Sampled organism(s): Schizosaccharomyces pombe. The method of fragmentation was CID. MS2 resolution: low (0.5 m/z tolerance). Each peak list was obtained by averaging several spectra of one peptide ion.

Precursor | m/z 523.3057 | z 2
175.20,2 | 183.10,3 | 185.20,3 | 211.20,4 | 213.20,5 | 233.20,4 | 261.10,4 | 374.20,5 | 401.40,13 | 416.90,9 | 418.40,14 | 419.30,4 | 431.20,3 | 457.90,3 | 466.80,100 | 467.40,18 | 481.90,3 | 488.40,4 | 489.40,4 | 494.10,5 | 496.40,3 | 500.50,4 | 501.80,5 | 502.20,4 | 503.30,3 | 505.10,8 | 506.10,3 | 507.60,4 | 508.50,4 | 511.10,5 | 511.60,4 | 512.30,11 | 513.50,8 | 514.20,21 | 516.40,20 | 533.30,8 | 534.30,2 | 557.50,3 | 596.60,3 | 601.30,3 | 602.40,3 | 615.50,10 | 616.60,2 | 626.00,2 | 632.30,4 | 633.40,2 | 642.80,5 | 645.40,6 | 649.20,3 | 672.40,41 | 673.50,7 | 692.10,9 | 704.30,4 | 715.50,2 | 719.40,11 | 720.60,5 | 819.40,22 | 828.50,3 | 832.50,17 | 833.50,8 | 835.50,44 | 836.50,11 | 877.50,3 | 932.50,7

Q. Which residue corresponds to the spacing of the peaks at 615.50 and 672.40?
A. Subtraction gives 56.90, which matches the residue mass of glycine (G) (57.02).

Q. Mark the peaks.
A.
- y1, 175.20
- y3, 401.40
- y4, 516.40
- y5, 615.50
- y6, 672.40
- y7, 835.50
- y7^2+, 418.40
- y8, 932.50
- y8^2+, 466.80
- b2, 211.20
- b3, 374.20
- b4, 431.20
- b6, 645.40
- b5-18, 512.30
- precursor-18^2+, 514.20
- y5 iso1, 616.60
- y6 iso1, 673.50
- y7 iso1, 836.50

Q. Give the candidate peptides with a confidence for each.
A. LPYGVDLLR, near certain, 99%

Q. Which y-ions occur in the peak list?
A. y1, y3, y4, y5, y6, y7 and y8.